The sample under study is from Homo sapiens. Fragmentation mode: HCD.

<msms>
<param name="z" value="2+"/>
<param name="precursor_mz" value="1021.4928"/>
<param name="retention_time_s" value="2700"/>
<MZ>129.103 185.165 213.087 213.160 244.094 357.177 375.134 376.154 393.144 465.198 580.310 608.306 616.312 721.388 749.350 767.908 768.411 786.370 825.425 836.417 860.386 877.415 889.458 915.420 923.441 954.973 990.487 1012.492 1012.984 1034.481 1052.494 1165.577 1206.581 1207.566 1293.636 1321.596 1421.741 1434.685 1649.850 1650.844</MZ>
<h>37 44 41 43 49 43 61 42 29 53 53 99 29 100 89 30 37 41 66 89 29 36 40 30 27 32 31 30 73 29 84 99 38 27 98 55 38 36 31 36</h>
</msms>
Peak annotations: y3 at 393.144, y6 at 749.350, y7 at 877.415, y8 at 990.487, y10 at 1206.581, y11 at 1321.596, y12 at 1434.685, y13^2+ at 786.370, y15^2+ at 915.420, b2 at 213.160, b5 at 608.306, b6 at 721.388, b7 at 836.417, b8 at 923.441, b9 at 1052.494, b10 at 1165.577, b11 at 1293.636, b12 at 1421.741, b13^2+ at 767.908, b14 at 1649.850, b14^2+ at 825.425, b15^2+ at 889.458, b16^2+ at 954.973, y3-H2O at 375.134, y7-NH3 at 860.386, b9-H2O at 1034.481, a2 at 185.165, a5 at 580.310, precursor-H2O^2+ at 1012.492, precursor-NH3^2+ at 1012.984, internal-DQ at 244.094, internal-LDQ at 357.177, b13^2+ isotope at 768.411, b14 isotope at 1650.844
First choice: LVEEHLDSEIQKLDQMD, 99%
Mods: none; Theoretical neutral mass: 2040.9674 Da; Matched intensity: 88%; Protein's organism: Homo sapiens; Precursor neutral mass: 2040.971 Da; Order not fixed by the main ion series: L1-V2